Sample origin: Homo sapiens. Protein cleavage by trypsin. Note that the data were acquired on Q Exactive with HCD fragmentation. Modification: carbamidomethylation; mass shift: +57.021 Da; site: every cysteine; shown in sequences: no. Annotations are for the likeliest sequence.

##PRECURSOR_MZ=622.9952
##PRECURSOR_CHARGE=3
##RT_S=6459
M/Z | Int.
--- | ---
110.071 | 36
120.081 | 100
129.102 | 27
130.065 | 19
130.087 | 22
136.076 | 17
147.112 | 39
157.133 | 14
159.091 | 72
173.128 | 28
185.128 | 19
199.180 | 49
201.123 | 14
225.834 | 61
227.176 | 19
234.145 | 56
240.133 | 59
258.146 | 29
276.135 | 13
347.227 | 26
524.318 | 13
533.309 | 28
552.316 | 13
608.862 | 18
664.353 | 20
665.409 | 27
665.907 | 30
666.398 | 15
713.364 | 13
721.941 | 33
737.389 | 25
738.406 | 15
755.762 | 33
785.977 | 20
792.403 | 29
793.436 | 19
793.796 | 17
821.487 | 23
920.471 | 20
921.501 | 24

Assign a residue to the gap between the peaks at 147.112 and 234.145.
Observed difference: 87.033. Matching residue: serine (S). Residue mass: 87.032.

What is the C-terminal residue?
K (lysine).

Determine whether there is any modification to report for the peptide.
None.

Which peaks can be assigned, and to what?
| m/z | ion |
|---|---|
| 120.081 | immonium F |
| 129.102 | y1-H2O |
| 130.087 | y1-NH3 |
| 147.112 | y1 |
| 157.133 | int. LA-CO |
| 159.091 | immonium W |
| 173.128 | int. SI-CO |
| 185.128 | int. LA |
| 199.180 | int. IL-CO |
| 201.123 | int. SI |
| 227.176 | int. IL |
| 234.145 | y2 |
| 240.133 | b3-H2O |
| 258.146 | b3 |
| 276.135 | int. FQ |
| 347.227 | y3 |
| 533.309 | y4 |
| 664.353 | y5 |
| 713.364 | y12++ |
| 792.403 | y6 |
| 920.471 | y7 |

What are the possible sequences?
GSILASLGTFQQMWISK, secure

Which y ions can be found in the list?
y1, y2, y3, y4, y5, y6, y7 and y12.

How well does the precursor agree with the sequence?
The deviation from the calculated m/z of 622.9976 is -3.8 ppm.